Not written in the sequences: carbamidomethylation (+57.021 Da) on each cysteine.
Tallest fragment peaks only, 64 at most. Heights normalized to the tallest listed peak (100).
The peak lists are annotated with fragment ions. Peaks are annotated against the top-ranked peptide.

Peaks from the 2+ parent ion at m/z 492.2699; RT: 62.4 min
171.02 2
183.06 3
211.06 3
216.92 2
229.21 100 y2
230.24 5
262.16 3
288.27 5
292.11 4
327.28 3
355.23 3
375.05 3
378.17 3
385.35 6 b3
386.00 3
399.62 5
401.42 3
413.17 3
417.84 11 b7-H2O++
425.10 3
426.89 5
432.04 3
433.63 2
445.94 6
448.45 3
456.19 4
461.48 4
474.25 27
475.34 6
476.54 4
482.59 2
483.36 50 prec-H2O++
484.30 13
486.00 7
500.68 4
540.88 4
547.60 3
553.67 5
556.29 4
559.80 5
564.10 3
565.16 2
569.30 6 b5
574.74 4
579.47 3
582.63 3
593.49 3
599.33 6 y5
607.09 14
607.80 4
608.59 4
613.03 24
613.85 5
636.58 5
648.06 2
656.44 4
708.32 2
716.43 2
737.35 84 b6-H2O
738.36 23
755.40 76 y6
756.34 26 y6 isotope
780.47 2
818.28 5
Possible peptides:
1) EVRPSWPL - high
PTMs: none
Chemical formula: C46H70N12O12
Calculated monoisotopic mass: 982.5236 Da
Mass error: +1.7 ppm
Share of listed intensity explained: 57%
Organism: Homo sapiens
Observed mass: 982.525 Da

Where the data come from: Species: Homo sapiens. Experimental condition: method: Orbitrap Fusion Lumos, chymotrypsin digest, CID. The proteins were cleaved with chymotrypsin. The method of fragmentation was CID. The fragment scans are low resolution (about ±0.5 m/z).